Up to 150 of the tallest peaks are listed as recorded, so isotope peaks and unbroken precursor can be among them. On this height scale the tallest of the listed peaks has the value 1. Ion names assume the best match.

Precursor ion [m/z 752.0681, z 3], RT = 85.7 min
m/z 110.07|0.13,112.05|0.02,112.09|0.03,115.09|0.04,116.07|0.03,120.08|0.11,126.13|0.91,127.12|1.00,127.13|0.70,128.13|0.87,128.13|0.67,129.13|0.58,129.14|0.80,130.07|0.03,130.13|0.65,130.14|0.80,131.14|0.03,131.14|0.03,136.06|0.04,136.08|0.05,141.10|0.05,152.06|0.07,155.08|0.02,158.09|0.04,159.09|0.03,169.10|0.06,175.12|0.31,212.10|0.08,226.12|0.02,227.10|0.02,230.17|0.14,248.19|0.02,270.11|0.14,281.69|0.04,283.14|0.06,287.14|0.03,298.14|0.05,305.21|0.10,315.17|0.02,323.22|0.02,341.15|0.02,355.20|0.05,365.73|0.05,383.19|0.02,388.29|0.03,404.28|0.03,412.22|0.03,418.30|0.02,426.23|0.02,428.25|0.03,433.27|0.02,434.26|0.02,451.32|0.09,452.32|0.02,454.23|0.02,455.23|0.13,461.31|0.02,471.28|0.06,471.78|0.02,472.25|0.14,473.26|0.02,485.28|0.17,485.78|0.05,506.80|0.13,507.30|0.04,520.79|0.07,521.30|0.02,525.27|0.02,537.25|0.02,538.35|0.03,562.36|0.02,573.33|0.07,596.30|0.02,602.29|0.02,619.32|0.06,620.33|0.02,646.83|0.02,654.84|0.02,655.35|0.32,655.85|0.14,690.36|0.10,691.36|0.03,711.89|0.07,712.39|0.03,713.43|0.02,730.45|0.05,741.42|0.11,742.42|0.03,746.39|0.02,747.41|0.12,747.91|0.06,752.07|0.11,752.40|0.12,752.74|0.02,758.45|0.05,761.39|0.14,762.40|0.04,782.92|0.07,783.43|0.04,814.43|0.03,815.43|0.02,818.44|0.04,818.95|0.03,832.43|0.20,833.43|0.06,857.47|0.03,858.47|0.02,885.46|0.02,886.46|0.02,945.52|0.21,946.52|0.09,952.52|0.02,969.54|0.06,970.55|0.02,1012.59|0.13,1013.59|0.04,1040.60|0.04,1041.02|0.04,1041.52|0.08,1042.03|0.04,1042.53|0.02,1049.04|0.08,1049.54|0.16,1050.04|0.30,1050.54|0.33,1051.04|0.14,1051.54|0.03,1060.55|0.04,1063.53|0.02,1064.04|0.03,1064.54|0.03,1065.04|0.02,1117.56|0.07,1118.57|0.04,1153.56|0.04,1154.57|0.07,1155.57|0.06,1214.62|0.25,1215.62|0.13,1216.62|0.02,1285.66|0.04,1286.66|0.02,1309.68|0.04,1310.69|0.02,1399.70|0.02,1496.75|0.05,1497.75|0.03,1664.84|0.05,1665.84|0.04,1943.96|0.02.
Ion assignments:
* 112.09 = R-NH3 immonium
* 120.08 = F immonium
* 126.13 = reporter
* 127.12 = reporter
* 127.13 = reporter
* 128.13 = reporter
* 128.13 = reporter
* 129.13 = reporter
* 129.14 = reporter
* 130.13 = reporter
* 130.14 = reporter
* 131.14 = reporter
* 131.14 = reporter
* 141.10 = internal PA-CO
* 155.08 = internal PG
* 158.09 = y1-NH3
* 169.10 = internal PA
* 175.12 = y1
* 212.10 = internal PN
* 226.12 = internal APG
* 227.10 = internal EP
* 270.11 = internal PGD
* 283.14 = internal APN
* 287.14 = y2-NH3
* 298.14 = internal EPA
* 305.21 = whole tag
* 341.15 = internal APGD
* 383.19 = internal PGDI
* 428.25 = b5++
* 454.23 = internal PGDIA
* 455.23 = y4-NH3
* 461.31 = b1
* 472.25 = y4
* 473.26 = y4 isotope
* 485.28 = b6++
* 485.78 = b6++ isotope
* 520.79 = b7++
* 521.30 = b7++ isotope
* 525.27 = internal PGDIAA
* 562.36 = a2
* 573.33 = b2-NH3
* 602.29 = y5-NH3
* 619.32 = y5
* 620.33 = y5 isotope
* 646.83 = b10-NH3++
* 655.35 = b10++
* 655.85 = b10++ isotope
* 690.36 = y6
* 691.36 = y6 isotope
* 711.89 = b11++
* 712.39 = b11++ isotope
* 730.45 = a4
* 741.42 = b4-NH3
* 742.42 = b4-NH3 isotope
* 746.39 = prec-NH3+++
* 747.41 = b12++
* 747.91 = b12++ isotope
* 752.07 = prec+++
* 752.40 = prec+++ isotope
* 752.74 = prec+++ 2nd isotope
* 758.45 = b4
* 761.39 = y7
* 762.40 = y7 isotope
* 782.92 = b13++
* 783.43 = b13++ isotope
* 814.43 = y8-H2O
* 815.43 = y8-H2O isotope
* 818.44 = b14++
* 818.95 = b14++ isotope
* 832.43 = y8
* 833.43 = y8 isotope
* 945.52 = y9
* 946.52 = y9 isotope
* 952.52 = b6-NH3
* 969.54 = b6
* 970.55 = b6 isotope
* 1060.55 = y10
* 1117.56 = y11
* 1118.57 = y11 isotope
* 1214.62 = y12
* 1215.62 = y12 isotope
* 1216.62 = y12 2nd isotope
* 1285.66 = y13
* 1286.66 = y13 isotope
* 1309.68 = b10
* 1310.69 = b10 isotope
* 1399.70 = y14
* 1496.75 = y15
* 1497.75 = y15 isotope
* 1664.84 = y17
* 1665.84 = y17 isotope
Call: [+304.2071]-REPAPNAPGDIAAAFPAER
Match confidence: confident
Theoretical neutral mass: 2253.1827 Da
Precursor mass error: -0.1 ppm
Matched intensity: 79%
Backbone bonds with an ion: 15 of 18
Order taken from the database: P3-A4, P16-E18

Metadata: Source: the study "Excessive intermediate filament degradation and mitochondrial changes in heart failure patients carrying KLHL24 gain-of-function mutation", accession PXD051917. Species of origin: Homo sapiens. For digestion, trypsin was used. Mass spectrometer Orbitrap Exploris 480, fragmentation HCD.